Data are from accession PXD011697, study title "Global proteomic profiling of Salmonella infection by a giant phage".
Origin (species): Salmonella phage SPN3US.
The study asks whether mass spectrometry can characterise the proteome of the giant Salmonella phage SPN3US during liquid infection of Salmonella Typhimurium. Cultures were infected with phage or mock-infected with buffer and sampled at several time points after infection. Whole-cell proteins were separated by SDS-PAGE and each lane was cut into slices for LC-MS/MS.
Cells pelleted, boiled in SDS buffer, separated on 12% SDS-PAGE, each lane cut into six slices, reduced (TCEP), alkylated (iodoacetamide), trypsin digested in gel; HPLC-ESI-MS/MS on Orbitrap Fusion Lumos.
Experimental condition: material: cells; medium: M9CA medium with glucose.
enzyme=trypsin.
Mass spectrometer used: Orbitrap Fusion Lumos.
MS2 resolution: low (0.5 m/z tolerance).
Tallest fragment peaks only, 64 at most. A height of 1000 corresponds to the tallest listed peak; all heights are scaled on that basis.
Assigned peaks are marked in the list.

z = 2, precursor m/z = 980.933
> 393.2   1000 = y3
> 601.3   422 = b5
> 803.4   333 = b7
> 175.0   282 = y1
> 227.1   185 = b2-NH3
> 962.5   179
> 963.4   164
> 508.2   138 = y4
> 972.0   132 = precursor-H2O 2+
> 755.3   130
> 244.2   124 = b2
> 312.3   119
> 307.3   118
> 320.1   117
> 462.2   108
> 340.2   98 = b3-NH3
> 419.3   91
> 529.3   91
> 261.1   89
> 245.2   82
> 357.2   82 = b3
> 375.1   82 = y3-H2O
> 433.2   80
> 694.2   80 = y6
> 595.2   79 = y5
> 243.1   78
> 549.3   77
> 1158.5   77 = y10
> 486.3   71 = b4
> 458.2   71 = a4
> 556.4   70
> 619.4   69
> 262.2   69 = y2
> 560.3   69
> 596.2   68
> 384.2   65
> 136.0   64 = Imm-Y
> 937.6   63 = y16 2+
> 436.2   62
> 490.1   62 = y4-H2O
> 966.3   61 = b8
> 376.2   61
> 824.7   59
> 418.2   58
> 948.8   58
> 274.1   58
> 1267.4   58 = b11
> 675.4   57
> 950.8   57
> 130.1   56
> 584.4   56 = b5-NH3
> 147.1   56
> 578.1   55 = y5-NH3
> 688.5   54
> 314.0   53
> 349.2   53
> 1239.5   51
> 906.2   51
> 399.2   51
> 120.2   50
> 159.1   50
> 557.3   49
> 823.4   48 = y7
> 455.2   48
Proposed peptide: SRIEDSDYATEVSN[Deamidated]MSR - 0.99
Modifications: deamidation on N14 | Share of listed intensity explained: 56% | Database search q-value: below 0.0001 | Residues the ladder does not order: S6-D7, A9-T10